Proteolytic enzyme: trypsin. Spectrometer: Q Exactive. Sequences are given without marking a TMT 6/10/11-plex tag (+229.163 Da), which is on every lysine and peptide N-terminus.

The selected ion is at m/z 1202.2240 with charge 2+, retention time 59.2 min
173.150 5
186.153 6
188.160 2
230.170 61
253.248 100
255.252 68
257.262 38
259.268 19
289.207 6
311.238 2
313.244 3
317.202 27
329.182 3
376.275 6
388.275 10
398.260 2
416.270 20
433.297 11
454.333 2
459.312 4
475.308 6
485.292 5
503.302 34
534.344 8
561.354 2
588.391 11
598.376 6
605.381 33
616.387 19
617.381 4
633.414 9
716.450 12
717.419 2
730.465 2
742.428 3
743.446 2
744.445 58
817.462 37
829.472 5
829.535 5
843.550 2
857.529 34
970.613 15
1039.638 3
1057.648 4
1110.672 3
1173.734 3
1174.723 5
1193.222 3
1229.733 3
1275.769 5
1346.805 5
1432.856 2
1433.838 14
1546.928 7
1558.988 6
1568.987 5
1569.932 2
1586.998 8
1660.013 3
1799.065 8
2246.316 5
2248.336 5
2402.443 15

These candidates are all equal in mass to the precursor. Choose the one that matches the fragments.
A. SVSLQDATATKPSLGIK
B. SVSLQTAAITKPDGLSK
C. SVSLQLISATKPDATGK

C fits best.

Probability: 99%
Assignments:
376.28	y1
433.30	y2
534.34	y3
605.38	y4
817.46	y6
1174.72	y7
1275.77	y8
1346.81	y9
1433.84	y10
717.42	y10++
1546.93	y11
1660.01	y12
317.20	b1
416.27	b2
503.30	b3
616.39	b4
744.45	b5
857.53	b6
970.61	b7
1057.65	b8
1229.73	b10
1587.00	b11
1799.07	b13
398.26	b2-H2O
485.29	b3-H2O
598.38	b4-H2O
1039.64	b8-H2O
1110.67	b9-H2O
1568.99	b11-H2O
289.21	a1
388.28	a2
475.31	a3
588.39	a4
716.45	a5
829.54	a6
1558.99	a11
1193.22	parent-H2O++
329.18	internal SLQ
459.31	internal TK
617.38	internal SATK
230.17	whole tag